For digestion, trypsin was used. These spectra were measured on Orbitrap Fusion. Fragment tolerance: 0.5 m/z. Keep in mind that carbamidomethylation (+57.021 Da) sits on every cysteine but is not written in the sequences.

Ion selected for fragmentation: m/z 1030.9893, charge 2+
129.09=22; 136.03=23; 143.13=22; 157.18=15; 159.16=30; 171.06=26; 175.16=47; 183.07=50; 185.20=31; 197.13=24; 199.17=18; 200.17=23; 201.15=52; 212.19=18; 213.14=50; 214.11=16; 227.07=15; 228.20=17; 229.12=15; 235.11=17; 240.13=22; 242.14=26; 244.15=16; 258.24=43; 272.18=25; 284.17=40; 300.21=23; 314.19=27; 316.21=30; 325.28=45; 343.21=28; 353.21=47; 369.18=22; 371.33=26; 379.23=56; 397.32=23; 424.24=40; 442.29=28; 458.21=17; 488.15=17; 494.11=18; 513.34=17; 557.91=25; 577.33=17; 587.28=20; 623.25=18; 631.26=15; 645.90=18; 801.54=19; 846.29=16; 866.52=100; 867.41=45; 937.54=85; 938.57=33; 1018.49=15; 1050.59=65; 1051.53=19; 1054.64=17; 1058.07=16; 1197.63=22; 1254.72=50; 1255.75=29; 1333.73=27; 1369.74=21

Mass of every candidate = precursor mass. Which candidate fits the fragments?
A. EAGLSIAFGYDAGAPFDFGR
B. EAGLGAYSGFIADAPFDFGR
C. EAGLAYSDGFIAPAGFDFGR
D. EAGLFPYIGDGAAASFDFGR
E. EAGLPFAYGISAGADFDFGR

C, that is, EAGLAYSDGFIAPAGFDFGR. Matched b and y ions per candidate: 10 for A, 8 for B, 14 for C, 8 for D and 7 for E.

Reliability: 0.99
Explained peaks: 136.03 immonium Y | 157.18 y1-H2O | 175.16 y1 | 183.07 b2-H2O | 201.15 b2 | 240.13 b3-H2O | 258.24 b3 | 343.21 a4 | 353.21 b4-H2O | 371.33 b4 | 379.23 y3 | 424.24 b5-H2O | 442.29 b5 | 577.33 a6 | 587.28 b6-H2O | 801.54 y15-H2O++ | 846.29 y16++ or b9-H2O | 866.52 y8 | 867.41 y8 isotope | 937.54 y9 | 938.57 y9 isotope | 1050.59 y10 | 1051.53 y10 isotope | 1197.63 y11 | 1254.72 y12 | 1255.75 y12 isotope | 1369.74 y13